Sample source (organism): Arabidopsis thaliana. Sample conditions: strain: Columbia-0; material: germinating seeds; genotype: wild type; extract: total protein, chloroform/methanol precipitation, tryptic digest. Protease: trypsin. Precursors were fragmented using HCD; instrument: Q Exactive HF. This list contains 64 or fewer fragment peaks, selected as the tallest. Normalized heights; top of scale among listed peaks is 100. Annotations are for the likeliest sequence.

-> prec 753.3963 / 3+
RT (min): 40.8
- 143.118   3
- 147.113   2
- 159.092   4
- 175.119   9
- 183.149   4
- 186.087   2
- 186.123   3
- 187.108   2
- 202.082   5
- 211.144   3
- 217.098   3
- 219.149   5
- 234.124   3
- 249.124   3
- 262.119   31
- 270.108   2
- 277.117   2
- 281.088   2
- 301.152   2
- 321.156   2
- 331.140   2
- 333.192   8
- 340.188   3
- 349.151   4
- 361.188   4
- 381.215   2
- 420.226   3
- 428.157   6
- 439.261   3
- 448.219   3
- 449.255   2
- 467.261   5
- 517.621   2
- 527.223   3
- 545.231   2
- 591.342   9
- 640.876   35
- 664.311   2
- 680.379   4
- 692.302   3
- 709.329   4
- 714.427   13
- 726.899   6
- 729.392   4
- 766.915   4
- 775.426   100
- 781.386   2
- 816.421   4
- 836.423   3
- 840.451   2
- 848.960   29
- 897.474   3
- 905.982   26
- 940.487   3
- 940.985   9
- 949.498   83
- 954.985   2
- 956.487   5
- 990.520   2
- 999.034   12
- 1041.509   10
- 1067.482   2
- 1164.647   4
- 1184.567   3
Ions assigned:
- y1+ +R, 175.119
- y7+, 714.427
- y11++, 591.342
- y12++ +V, 640.876
- y14++ +GD, 726.899
- y15++ +P, 775.426
- y16++ +F, 848.960
- y17++ +N, 905.982
- y18++ +S, 949.498
- y19++ +V, 999.034
- b3+ +GGF, 262.119
- b4+ +V, 361.188
- b5+ +S, 448.219
- b7+ +NF, 709.329
- y11-NH3+, 1164.647
- y15-NH3++, 766.915
- y16-NH3++, 840.451
- y17-NH3++, 897.474
- y18-H2O++, 940.487
- y18-NH3++, 940.985
- y19-NH3++, 990.520
- b6-NH3+, 545.231
- b7-NH3+, 692.302
- a3+, 234.124
- a4+, 333.192
- a5+, 420.226
- int. GQ, 186.087
- int. VS, 187.108
- int. SN, 202.082
- int. PGD, 270.108
- int. VSN, 301.152
- int. SNF-H2O, 331.140
- int. SNF, 349.151
Hits:
  GGFVSNFPGDVPRVDGQLAVAR (prob. 0.90)
Modified residues: none
Chemical formula: C100H156N30O30
Calculated monoisotopic mass: 2257.1604 Da
Precursor error: +3.0 ppm